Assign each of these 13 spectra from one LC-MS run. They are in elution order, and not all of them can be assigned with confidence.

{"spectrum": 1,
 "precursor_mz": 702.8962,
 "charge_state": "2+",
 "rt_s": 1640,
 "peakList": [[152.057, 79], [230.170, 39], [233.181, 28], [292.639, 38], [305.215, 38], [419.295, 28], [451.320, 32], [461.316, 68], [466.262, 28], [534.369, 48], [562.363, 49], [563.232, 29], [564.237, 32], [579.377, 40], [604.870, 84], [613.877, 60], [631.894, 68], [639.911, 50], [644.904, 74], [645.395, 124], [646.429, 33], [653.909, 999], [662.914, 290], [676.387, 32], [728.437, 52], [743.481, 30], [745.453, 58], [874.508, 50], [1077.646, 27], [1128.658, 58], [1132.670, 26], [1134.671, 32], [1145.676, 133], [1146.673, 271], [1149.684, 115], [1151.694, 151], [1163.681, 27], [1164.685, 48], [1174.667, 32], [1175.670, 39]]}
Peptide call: [TMTpro]-RTPS[Phospho]AGK[TMTpro]
Confidence: 0.95
Other contenders: none close
Fragment assignments: 451.32 = y1 +K[TMTpro] | 579.38 = y3 +AG | 461.32 = b1 +[TMTpro]-R | 562.36 = b2 +T | 745.45 = y5-H3PO4 | 728.44 = b4-H3PO4 | 534.37 = a2 | 653.91 = prec-H3PO4(2+) | 305.22 = tag ion

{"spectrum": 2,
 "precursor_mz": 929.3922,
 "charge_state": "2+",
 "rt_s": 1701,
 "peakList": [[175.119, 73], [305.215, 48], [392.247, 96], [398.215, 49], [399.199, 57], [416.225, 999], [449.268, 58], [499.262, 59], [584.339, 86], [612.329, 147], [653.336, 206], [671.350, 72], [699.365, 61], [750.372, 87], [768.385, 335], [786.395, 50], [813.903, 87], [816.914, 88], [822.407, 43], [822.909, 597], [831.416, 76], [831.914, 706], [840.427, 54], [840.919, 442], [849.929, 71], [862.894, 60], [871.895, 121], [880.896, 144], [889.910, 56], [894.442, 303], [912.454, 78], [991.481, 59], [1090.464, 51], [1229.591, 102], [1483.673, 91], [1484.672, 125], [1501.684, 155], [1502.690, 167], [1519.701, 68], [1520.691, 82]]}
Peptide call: [TMTpro]-SGYSSPGS[Phospho]PGT[Phospho]PGSR
Confidence: 0.65
Other contenders: [TMTpro]-SGYSS[Phospho]PGSPGT[Phospho]PGSR (0.25); [TMTpro]-SGYSS[Phospho]PGS[Phospho]PGTPGSR (0.05)
The fragments leave the site open.
Fragment assignments (best match): 175.12 = y1 +R | 416.23 = y4 +PGS | 392.25 = b1 +[TMTpro]-S | 449.27 = b2 +G | 612.33 = b3 +Y | 699.37 = b4 +S | 786.40 = b5 +S | 398.22 = y4-H2O | 399.20 = y4-NH3 | 499.26 = y5-H3PO4 | 653.34 = y7-H3PO4 | 768.39 = b5-H2O | 584.34 = a3 | 305.22 = tag ion

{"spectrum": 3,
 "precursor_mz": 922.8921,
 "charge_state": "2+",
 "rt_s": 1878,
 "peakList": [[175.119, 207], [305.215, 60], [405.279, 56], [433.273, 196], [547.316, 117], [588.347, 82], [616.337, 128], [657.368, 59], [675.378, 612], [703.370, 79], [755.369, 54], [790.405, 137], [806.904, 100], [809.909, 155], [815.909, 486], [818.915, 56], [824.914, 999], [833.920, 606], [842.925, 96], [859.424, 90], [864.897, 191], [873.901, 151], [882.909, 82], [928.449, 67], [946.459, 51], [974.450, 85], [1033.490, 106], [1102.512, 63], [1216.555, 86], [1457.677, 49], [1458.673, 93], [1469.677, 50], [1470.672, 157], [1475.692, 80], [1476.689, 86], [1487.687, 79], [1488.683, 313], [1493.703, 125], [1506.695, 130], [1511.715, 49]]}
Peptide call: [TMTpro]-QNS[Phospho]SSS[Phospho]DSGGSIVR
Confidence: 0.85
Other contenders: [TMTpro]-QNS[Phospho]SS[Phospho]SDSGGSIVR (0.10)
The fragments leave the site open.
Fragment assignments (best match): 175.12 = y1 +R | 588.35 = y6 | 675.38 = y7 +S | 790.41 = y8 +D | 433.27 = b1 +[TMTpro]-Q | 547.32 = b2 +N | 657.37 = y7-H2O | 859.42 = y9-H3PO4 | 946.46 = y10-H3PO4 | 1033.49 = y11-H3PO4 | 616.34 = b3-H3PO4 | 703.37 = b4-H3PO4 | 405.28 = a1 | 873.90 = prec-H3PO4(2+) | 305.22 = tag ion

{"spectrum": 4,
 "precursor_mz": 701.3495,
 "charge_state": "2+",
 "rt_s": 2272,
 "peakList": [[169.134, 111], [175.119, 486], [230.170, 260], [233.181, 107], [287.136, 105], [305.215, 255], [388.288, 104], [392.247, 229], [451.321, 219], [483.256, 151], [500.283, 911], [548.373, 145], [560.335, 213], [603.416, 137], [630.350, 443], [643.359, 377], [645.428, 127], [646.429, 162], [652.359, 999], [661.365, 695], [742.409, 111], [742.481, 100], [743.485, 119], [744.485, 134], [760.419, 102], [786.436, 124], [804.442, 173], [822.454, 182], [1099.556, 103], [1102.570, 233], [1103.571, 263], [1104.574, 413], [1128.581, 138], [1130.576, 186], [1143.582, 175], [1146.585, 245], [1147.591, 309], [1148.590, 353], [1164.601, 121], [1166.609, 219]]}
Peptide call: [TMTpro]-STS[Phospho]LEPVER
Confidence: 0.95
Other contenders: none close
Fragment assignments: 175.12 = y1 +R | 500.28 = y4 +PVE | 742.41 = y6 +LE | 392.25 = b1 +[TMTpro]-S | 287.14 = y2-NH3 | 483.26 = y4-NH3 | 804.44 = b5-H3PO4 | 652.36 = prec-H3PO4(2+) | 305.22 = tag ion

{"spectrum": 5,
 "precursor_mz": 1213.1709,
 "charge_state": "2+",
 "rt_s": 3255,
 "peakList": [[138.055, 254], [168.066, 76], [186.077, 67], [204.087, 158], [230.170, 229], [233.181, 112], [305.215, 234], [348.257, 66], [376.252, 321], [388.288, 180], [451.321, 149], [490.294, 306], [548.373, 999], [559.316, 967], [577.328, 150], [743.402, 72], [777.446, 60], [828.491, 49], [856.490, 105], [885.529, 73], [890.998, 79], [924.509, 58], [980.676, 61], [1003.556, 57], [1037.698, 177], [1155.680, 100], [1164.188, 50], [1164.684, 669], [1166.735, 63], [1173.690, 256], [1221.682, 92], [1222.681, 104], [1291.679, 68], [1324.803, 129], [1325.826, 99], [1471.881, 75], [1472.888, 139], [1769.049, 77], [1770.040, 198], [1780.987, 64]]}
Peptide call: [TMTpro]-ANS[Phospho]PSLFGTEGK[TMTpro]PK[TMTpro]
Confidence: 0.85
Other contenders: [TMTpro]-ANSPS[Phospho]LFGTEGK[TMTpro]PK[TMTpro] (0.10)
The fragments leave the site open.
Fragment assignments (best match): 451.32 = y1 +K[TMTpro] | 548.37 = y2 +P | 980.68 = y3 +K[TMTpro] | 1037.70 = y4 +G | 1166.74 = y5 +E | 1324.80 = y7 +GT | 1471.88 = y8 +F | 1769.05 = y11 +PSL | 376.25 = b1 +[TMTpro]-A | 490.29 = b2 +N | 559.32 = b3-H3PO4 | 743.40 = b5-H3PO4 | 856.49 = b6-H3PO4 | 1003.56 = b7-H3PO4 | 348.26 = a1 | 1164.19 = prec-H3PO4(2+) | 305.22 = tag ion

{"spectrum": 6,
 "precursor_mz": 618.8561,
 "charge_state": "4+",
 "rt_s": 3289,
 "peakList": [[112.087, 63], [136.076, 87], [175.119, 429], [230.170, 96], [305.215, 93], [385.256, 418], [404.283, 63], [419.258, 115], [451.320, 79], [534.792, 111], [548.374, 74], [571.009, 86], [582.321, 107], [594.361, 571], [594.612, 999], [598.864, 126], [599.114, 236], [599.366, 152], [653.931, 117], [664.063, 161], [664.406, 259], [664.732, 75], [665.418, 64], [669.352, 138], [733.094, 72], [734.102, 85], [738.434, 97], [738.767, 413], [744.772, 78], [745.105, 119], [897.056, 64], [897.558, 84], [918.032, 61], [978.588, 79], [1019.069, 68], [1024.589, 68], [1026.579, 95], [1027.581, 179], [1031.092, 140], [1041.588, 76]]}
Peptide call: [TMTpro]-NYSVGSRPLK[TMTpro]PLS[Phospho]PLR
Confidence: 0.90
Other contenders: none close
Fragment assignments: 175.12 = y1 +R | 385.26 = y3 +PL | 1027.58 = y15(2+) | 419.26 = b1 +[TMTpro]-N | 582.32 = b2 +Y | 669.35 = b3 +S | 534.79 = b7(2+) | 571.01 = b10(3+) +PLK[TMTpro] | 653.93 = y9-H3PO4(2+) | 897.06 = y14-H3PO4(2+) | 978.59 = y15-H3PO4(2+) | 1019.07 = y15-NH3(2+) | 594.36 = prec-H3PO4(4+) | 112.09 = imm(R-NH3) | 136.08 = imm(Y) | 305.22 = tag ion | 594.61 = prec-H3PO4(4+) M+1 | 897.56 = y14-H3PO4(2+) M+1

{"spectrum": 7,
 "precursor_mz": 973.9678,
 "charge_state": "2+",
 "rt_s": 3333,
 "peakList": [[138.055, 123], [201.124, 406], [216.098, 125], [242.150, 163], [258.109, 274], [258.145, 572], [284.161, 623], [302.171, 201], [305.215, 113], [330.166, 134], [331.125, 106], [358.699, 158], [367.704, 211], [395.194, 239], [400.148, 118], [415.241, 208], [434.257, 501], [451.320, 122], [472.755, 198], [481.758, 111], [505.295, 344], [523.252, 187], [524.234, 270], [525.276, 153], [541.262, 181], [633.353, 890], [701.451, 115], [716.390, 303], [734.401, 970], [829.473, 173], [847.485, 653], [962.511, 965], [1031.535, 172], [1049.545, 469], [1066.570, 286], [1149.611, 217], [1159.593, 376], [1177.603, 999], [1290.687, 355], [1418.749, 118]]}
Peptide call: [TMTpro]-EAQTLDSQIQETS[Phospho]I
Confidence: 0.85
Other contenders: [TMTpro]-EAQTLDSQIQET[Phospho]SI (0.10)
The fragments leave the site open.
Fragment assignments (best match): 400.15 = y3 +TS[Phospho]I | 434.26 = b1 +[TMTpro]-E | 505.30 = b2 +A | 633.35 = b3 +Q | 734.40 = b4 +T | 847.49 = b5 +L | 962.51 = b6 +D | 1049.55 = b7 +S | 1177.60 = b8 +Q | 1290.69 = b9 +I | 1418.75 = b10 +Q | 201.12 = y2-H3PO4 | 302.17 = y3-H3PO4 | 716.39 = b4-H2O | 829.47 = b5-H2O | 1031.54 = b7-H2O | 1159.59 = b8-H2O | 1149.61 = a8 | 216.10 = SQ internal | 242.15 = QI internal | 258.11 = QE internal | 330.17 = TLD internal | 331.13 = DSQ internal | 305.22 = tag ion

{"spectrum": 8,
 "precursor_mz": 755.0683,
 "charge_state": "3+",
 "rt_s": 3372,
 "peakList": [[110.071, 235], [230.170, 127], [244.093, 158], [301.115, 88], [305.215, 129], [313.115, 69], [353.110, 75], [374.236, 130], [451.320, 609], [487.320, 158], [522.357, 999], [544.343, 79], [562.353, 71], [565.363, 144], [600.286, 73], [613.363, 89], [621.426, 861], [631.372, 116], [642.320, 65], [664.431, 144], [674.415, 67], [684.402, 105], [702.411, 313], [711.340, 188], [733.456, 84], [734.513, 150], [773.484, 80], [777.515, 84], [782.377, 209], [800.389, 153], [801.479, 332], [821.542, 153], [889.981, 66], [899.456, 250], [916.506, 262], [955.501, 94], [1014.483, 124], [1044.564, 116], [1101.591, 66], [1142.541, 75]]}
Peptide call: [TMTpro]-S[Phospho]IGSAVDQGNESIVAK[TMTpro]
Confidence: 0.99
Other contenders: none close
Fragment assignments: 451.32 = y1 +K[TMTpro] | 522.36 = y2 +A | 621.43 = y3 +V | 734.51 = y4 +I | 821.54 = y5 +S | 642.32 = b3 +[TMTpro]-S[Phospho]IG | 800.39 = b5 +SA | 899.46 = b6 +V | 1014.48 = b7 +D | 1142.54 = b8 +Q | 487.32 = b2-H3PO4 | 544.34 = b3-H3PO4 | 631.37 = b4-H3PO4 | 711.34 = b4-H2O | 702.41 = b5-H3PO4 | 782.38 = b5-H2O | 801.48 = b6-H3PO4 | 916.51 = b7-H3PO4 | 1044.56 = b8-H3PO4 | 1101.59 = b9-H3PO4 | 244.09 = DQ internal | 301.12 = DQG internal | 305.22 = tag ion

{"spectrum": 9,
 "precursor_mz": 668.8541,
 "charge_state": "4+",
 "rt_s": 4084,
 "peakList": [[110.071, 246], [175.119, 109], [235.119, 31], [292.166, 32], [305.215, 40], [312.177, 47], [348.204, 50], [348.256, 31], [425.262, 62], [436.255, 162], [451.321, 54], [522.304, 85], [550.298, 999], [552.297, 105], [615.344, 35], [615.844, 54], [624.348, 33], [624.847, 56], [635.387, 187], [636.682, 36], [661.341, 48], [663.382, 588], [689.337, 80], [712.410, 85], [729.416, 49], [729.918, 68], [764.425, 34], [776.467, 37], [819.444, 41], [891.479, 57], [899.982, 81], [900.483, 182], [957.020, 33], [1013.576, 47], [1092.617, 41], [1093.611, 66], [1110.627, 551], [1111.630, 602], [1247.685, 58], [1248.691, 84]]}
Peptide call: [TMTpro]-MNILGSQS[Phospho]PLHPSTLSTVIHR
Confidence: 0.75
Other contenders: [TMTpro]-MNILGS[Phospho]QSPLHPSTLSTVIHR (0.25)
The fragments leave the site open.
Fragment assignments (best match): 175.12 = y1 +R | 312.18 = y2 +H | 425.26 = y3 +I | 712.41 = y6 +STV | 1013.58 = y9 +STL | 1110.63 = y10 +P | 1247.69 = y11 +H | 624.35 = y11(2+) | 729.42 = y13(2+) +PL | 436.26 = b1 +[TMTpro]-M | 550.30 = b2 +N | 663.38 = b3 +I | 776.47 = b4 +L | 1092.62 = y10-H2O | 1093.61 = y10-NH3 | 615.34 = y11-H2O(2+) | 899.98 = y17-H3PO4(2+) | 522.30 = a2 | 635.39 = a3 | 235.12 = HP internal | 348.20 = PLH internal | 110.07 = imm(H) | 305.22 = tag ion | 729.92 = y13(2+) M+1 | 1111.63 = y10 M+1 | 1248.69 = y11 M+1

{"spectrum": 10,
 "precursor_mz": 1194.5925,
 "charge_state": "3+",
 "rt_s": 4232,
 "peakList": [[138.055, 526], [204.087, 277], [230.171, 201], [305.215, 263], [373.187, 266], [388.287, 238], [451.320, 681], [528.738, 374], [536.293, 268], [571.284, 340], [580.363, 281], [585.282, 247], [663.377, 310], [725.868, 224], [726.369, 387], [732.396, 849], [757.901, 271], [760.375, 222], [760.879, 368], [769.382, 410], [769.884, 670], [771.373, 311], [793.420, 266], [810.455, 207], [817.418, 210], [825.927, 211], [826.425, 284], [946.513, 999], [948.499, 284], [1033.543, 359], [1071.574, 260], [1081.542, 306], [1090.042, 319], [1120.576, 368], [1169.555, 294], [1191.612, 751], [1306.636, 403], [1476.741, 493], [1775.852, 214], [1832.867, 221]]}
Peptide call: [TMTpro]-IRQEDENFNSLLQNGDILNSS[Phospho]TEEK[TMTpro]
Confidence: 0.55
Other contenders: [TMTpro]-IRQEDENFNSLLQNGDILNS[Phospho]STEEK[TMTpro] (0.35)
The fragments leave the site open.
Fragment assignments (best match): 451.32 = y1 +K[TMTpro] | 580.36 = y2 +E | 810.46 = y4 +TE | 725.87 = b9(2+) | 769.38 = b10(2+) +S | 825.93 = b11(2+) +L | 793.42 = y4-NH3 | 817.42 = b11-NH3(2+) | 305.22 = tag ion | 726.37 = b9(2+) M+1 | 769.88 = b10(2+) M+1 | 826.43 = b11(2+) M+1

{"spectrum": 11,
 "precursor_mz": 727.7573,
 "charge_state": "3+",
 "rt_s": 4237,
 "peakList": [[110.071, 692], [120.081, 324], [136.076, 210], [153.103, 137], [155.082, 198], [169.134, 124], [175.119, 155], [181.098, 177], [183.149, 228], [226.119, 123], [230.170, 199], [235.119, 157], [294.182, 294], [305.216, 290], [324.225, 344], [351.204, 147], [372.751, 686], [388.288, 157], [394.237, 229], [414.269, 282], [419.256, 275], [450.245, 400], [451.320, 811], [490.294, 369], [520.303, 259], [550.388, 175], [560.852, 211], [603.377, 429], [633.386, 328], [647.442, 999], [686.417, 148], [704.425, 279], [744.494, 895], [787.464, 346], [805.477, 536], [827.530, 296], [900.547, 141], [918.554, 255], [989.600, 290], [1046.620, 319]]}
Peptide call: [TMTpro]-NALTTLAGPLT[Phospho]PPVK[TMTpro]
Confidence: 0.99
Other contenders: none close
Fragment assignments: 451.32 = y1 +K[TMTpro] | 550.39 = y2 +V | 647.44 = y3 +P | 324.23 = y3(2+) | 744.49 = y4 +P | 372.75 = y4(2+) | 419.26 = b1 +[TMTpro]-N | 490.29 = b2 +A | 603.38 = b3 +L | 704.43 = b4 +T | 805.48 = b5 +T | 918.55 = b6 +L | 989.60 = b7 +A | 1046.62 = b8 +G | 827.53 = y5-H3PO4 | 414.27 = y5-H3PO4(2+) | 686.42 = b4-H2O | 787.46 = b5-H2O | 900.55 = b6-H2O | 155.08 = GP internal | 226.12 = AGP internal | 294.18 = PPV internal | 305.22 = tag ion

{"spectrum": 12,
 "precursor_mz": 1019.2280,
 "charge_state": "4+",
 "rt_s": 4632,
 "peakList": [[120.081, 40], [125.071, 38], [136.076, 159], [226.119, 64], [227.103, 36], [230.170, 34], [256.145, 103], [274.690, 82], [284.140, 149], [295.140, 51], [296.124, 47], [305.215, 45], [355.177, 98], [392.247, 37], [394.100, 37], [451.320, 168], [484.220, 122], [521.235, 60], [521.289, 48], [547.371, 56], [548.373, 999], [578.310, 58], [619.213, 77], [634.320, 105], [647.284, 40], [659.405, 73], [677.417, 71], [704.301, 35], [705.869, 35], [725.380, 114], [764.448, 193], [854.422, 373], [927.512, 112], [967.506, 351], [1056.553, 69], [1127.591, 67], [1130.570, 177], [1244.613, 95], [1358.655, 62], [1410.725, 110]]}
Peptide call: [TMTpro]-SEGFELYNNSTQNGS[Phospho]PESPQLPWAEYSEPK[TMTpro]
Confidence: 0.40
Other contenders: [TMTpro]-SEGFELYNNSTQNGSPES[Phospho]PQLPWAEYSEPK[TMTpro] (0.40); [TMTpro]-SEGFELYNNS[Phospho]TQNGSPESPQLPWAEYSEPK[TMTpro] (0.10); [TMTpro]-SEGFELYNNST[Phospho]QNGSPESPQLPWAEYSEPK[TMTpro] (0.05)
The fragments leave the site open.
Fragment assignments (best match): 451.32 = y1 +K[TMTpro] | 548.37 = y2 +P | 274.69 = y2(2+) | 677.42 = y3 +E | 764.45 = y4 +S | 927.51 = y5 +Y | 1056.55 = y6 +E | 1127.59 = y7 +A | 1410.73 = y9 +PW | 705.87 = y9(2+) | 392.25 = b1 +[TMTpro]-S | 521.29 = b2 +E | 578.31 = b3 +G | 725.38 = b4 +F | 854.42 = b5 +E | 967.51 = b6 +L | 1130.57 = b7 +Y | 1244.61 = b8 +N | 1358.66 = b9 +N | 659.41 = y3-H2O | 226.12 = PQ internal | 227.10 = PE internal | 256.15 = PW-CO internal | 284.14 = PW internal | 355.18 = PWA internal | 394.10 = S[Phospho]PE internal | 484.22 = PWAE internal | 647.28 = PWAEY internal | 120.08 = imm(F) | 136.08 = imm(Y) | 305.22 = tag ion

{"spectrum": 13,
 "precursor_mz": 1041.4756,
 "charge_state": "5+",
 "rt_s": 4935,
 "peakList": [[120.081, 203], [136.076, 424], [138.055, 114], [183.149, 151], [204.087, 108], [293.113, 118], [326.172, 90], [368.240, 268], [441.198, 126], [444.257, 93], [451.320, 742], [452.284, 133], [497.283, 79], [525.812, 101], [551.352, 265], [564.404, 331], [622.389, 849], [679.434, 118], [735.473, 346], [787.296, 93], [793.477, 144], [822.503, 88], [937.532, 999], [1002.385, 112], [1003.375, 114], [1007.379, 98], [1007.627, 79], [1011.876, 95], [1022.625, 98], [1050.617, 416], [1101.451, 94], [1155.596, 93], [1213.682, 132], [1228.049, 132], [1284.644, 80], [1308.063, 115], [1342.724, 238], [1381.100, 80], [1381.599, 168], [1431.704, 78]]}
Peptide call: [TMTpro]-FVAISDLYEPIDDGC[Carbamidomethyl]ESQVFC[Carbamidomethyl]SC[Carbamidomethyl]SYDATTHFETTC[Carbamidomethyl]NDIK[TMTpro]
Confidence: 0.90
Other contenders: none close
Fragment assignments: 451.32 = y1 +K[TMTpro] | 564.40 = y2 +I | 679.43 = y3 +D | 793.48 = y4 +N | 1155.60 = y7 +TTC[Carbamidomethyl] | 1284.64 = y8 +E | 1431.70 = y9 +F | 1381.10 = y20(2+) | 452.28 = b1 +[TMTpro]-F | 551.35 = b2 +V | 622.39 = b3 +A | 735.47 = b4 +I | 822.50 = b5 +S | 937.53 = b6 +D | 1050.62 = b7 +L | 1213.68 = b8 +Y | 1342.72 = b9 +E | 1022.63 = a7 | 293.11 = YE internal | 326.17 = PID internal | 441.20 = PIDD internal | 120.08 = imm(F) | 136.08 = imm(Y) | 1381.60 = y20(2+) M+1

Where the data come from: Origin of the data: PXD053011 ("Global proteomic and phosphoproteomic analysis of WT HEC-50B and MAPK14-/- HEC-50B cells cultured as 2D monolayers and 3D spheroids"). The origin of the sample is Homo sapiens. CSK lysis, reduction/alkylation, LysC/trypsin digestion, TMTpro 16plex labelling, pooling, high pH reversed-phase fractionation, Fe-NTA phosphopeptide enrichment; nanoLC on Aurora C18, 100 min gradient, Orbitrap Exploris 480 turboTMTpro, HCD. Sample details: strain: HEC-50B; material: cells; time: 12 days culture; extract: phosphopeptides (Fe-NTA enrichment); mixed conditions: wild type and MAPK14 knockout, 2D monolayer and 3D spheroid; fraction: 3. The digesting enzyme was trypsin. Data were collected with HCD fragmentation on Orbitrap Exploris 480.